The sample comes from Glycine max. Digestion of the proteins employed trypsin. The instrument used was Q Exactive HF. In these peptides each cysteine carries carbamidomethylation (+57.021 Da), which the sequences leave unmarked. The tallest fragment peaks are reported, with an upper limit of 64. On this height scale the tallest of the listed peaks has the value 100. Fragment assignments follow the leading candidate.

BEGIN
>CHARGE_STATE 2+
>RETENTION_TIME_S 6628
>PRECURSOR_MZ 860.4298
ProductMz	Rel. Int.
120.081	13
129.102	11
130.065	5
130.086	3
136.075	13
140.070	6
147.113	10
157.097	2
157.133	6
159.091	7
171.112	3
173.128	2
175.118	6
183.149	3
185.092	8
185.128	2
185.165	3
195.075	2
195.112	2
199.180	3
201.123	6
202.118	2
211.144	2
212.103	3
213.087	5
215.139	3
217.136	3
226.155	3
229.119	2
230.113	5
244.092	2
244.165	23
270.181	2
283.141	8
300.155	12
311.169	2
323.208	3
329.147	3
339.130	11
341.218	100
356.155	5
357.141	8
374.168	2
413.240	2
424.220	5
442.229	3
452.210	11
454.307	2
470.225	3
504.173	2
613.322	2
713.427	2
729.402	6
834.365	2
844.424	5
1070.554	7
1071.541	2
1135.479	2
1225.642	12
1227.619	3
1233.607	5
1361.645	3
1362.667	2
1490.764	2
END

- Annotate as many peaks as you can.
  147.113 [y1 +K], 244.165 [y2 +P], 341.218 [y3 +P], 454.307 [y4 +L], 1070.554 [y9], 1233.607 [y10 +Y], 1490.764 [y13 +GSL], 230.113 [b2 +QT], 374.168 [b4 +GS], 129.102 [y1-H2O], 130.086 [y1-NH3], 226.155 [y2-H2O], 323.208 [y3-H2O], 212.103 [b2-H2O], 213.087 [b2-NH3], 356.155 [b4-H2O], 357.141 [b4-NH3], 470.225 [b5-NH3], 834.365 [b8-H2O], 1135.479 [b10-H2O], 1361.645 [b12-H2O], 202.118 [a2], 173.128 [SL-CO internal], 183.149 [LP-CO internal], 195.112 [PP internal], 201.123 [SL internal], 211.144 [LP internal], 229.119 [DL internal], 504.173 [SDWD internal], 136.075 [imm. Y], 159.091 [imm. W]

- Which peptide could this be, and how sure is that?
  QTGSLYSDWDLLPPK
Est. probability: 99%

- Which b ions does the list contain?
  b2 and b4.